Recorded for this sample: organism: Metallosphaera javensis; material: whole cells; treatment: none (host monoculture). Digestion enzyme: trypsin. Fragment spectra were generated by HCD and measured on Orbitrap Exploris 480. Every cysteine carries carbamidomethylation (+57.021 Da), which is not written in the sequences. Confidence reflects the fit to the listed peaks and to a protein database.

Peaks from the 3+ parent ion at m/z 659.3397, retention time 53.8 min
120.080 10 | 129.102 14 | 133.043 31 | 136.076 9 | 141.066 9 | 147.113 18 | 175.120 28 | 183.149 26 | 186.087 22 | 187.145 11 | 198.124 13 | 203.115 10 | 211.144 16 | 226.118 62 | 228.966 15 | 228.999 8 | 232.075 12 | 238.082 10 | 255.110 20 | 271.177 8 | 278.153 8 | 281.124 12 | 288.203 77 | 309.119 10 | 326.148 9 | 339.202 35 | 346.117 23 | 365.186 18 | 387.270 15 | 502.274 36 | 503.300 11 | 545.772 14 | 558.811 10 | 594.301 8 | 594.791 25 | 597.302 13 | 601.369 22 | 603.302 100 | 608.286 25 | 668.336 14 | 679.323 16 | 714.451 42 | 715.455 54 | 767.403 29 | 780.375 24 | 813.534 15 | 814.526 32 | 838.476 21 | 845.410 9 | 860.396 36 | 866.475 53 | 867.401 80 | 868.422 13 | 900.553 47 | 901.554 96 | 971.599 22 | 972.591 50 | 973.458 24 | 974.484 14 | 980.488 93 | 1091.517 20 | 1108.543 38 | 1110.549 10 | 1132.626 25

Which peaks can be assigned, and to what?
175.120 [y1]; 288.203 [y2]; 860.396 [y6]; 1110.549 [y8]; 597.302 [b5]; 668.336 [b6]; 767.403 [b7]; 866.475 [b8]; 502.274 [b9^2]; 558.811 [b10^2]; 271.177 [y2-NH3]; 679.323 [y5-H2O]; 838.476 [a8]; 136.076 [immonium Y]

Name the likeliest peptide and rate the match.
{"ERVPDAVVHIYYMDIR": "99%"}
Apparently also in the isolation window: ANCASVLVDVIR (2+, m/z 658.85): 186.087 [b2]; 346.117 [b3]; 387.270 [y3]; 601.369 [y5]; 714.451 [y6]; 900.553 [y8]